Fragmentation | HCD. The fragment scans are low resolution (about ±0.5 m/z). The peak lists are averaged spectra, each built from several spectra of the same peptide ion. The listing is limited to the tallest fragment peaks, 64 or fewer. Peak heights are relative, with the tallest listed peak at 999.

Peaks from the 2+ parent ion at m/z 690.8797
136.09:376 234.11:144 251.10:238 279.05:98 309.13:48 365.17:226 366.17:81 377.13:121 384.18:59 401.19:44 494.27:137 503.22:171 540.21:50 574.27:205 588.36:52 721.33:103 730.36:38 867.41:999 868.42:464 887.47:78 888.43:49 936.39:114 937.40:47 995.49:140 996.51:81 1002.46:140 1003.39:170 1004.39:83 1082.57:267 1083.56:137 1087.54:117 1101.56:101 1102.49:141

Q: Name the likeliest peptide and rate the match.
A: LGQSKPIYEAFK
Confidence: 99%
Alternative assignments: none

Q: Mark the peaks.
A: y3 (365.17), y4 (494.27), y7 (867.41), y8 (995.49), y9 (1082.57), b8 (887.47), b10 (1087.54), imm(Y) (136.09), y3 M+1 (366.17), y7 M+1 (868.42), b8 M+1 (888.43), y8 M+1 (996.51), y9 M+1 (1083.56)

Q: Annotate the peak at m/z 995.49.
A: The ion y8 gives the peak at m/z 995.49; it corresponds to the last 8 residues (KPIYEAFK), charge 1+.